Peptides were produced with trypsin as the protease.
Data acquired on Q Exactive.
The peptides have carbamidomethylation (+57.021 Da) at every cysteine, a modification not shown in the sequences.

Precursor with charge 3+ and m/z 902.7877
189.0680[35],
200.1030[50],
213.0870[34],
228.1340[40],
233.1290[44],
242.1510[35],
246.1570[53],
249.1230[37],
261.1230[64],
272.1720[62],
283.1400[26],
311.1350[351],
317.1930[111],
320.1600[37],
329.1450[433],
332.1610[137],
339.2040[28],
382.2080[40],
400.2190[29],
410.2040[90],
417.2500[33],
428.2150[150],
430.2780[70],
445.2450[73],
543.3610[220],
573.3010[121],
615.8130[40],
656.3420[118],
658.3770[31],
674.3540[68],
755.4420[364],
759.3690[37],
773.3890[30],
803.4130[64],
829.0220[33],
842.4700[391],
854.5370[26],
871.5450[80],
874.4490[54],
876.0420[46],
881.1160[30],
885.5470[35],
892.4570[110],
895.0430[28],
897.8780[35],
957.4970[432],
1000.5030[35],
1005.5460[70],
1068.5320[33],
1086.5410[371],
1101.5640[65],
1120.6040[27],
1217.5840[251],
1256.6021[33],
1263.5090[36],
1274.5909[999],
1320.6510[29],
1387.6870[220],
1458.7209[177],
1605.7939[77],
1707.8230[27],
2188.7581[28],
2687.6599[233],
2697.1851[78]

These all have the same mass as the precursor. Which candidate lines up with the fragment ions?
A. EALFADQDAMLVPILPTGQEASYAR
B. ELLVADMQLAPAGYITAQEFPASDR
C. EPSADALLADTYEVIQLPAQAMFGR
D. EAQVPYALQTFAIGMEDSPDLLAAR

Candidate D, EAQVPYALQTFAIGMEDSPDLLAAR. Compare the matched b and y ions: 1 for A, 0 for B, 0 for C and 20 for D.

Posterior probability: 99%
Peak assignments:
- y2, 246.1570
- y3, 317.1930
- y4, 430.2780
- y5, 543.3610
- y6, 658.3770
- y7, 755.4420
- y8, 842.4700
- y9, 957.4970
- y10, 1086.5410
- y11, 1217.5840
- y12, 1274.5909
- y13, 1387.6870
- y14, 1458.7209
- y15, 1605.7939
- y15²⁺, 803.4130
- b3, 329.1450
- b4, 428.2150
- b7, 759.3690
- b9, 1000.5030
- b10, 1101.5640
- y10-H2O, 1068.5320
- y12-H2O, 1256.6021
- b3-H2O, 311.1350
- b4-H2O, 410.2040
- a4, 400.2190
- int GM, 189.0680
- int AQ, 200.1030
- int PD, 213.0870
- int QV, 228.1340
- int PY-CO, 233.1290
- int LQ, 242.1510
- int TF, 249.1230
- int PY, 261.1230
- int TFA, 320.1600
- int PYA, 332.1610
- int PYAL, 445.2450
- int PYALQ, 573.3010
- int PYALQT, 674.3540